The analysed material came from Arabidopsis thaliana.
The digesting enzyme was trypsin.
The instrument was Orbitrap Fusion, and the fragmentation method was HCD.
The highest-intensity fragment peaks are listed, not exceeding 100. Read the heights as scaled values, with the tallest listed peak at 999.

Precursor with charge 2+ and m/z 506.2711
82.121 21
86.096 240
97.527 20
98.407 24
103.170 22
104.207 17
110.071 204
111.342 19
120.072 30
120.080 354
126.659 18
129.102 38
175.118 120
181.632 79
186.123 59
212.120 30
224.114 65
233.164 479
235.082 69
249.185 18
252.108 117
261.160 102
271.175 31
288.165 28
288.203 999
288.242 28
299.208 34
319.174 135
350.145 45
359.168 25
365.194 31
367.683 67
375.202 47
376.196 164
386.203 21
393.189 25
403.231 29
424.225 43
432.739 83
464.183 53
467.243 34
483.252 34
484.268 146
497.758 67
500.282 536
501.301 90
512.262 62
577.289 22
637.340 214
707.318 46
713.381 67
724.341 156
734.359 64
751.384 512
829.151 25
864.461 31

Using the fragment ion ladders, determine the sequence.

The precursor has m/z 506.2711 and charge 2+, which gives a neutral mass of 1010.528 Da.

y ions in order from the C-terminus, measured from water plus a proton (19.018):
y1 175.118: +156.100 = R
y2 288.203: +113.085 = L/I
y3 403.231: +115.028 = D
y4 500.282: +97.051 = P
y5 637.340: +137.058 = H
y6 751.384: +114.044 = N
y7 864.461: +113.077 = L/I
Step from the final y ion to the whole peptide (MH+): 147.07 = F

b fragments, read from the N-terminus, starting with one proton (1.007):
b2 261.160: +260.153 = a gap that fits F + L/I (order open)
b3 375.202: +114.042 = N
b4 512.262: +137.060 = H
b6 724.341: +212.079 = a gap that fits D + P (order open)
Mass difference, last b ion to MH+ minus H2O: 269.18 = a gap that fits L/I + R (order open)

The match is the peptide FINHPDLR. Its calculated mass is 1010.530 Da. The steps do not tell L from I, so the letters chosen there are not shown by the ladders.

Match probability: 99%
Marked peaks:
86.096,L/I immonium
110.071,H immonium
120.080,F immonium
175.118,y1
224.114,NH-CO internal
233.164,a2
252.108,NH internal
261.160,b2
271.175,y2-NH3
288.203,y2
319.174,y5²⁺
350.145,HPD internal
365.194,INH internal
367.683,y6-NH3²⁺
375.202,b3
376.196,y6²⁺
386.203,y3-NH3
403.231,y3
424.225,y7-NH3²⁺
432.739,y7²⁺
483.252,y4-NH3
484.268,a4
497.758,precursor-NH3²⁺
500.282,y4
512.262,b4
637.340,y5
707.318,b6-NH3
724.341,b6
734.359,y6-NH3
751.384,y6
864.461,y7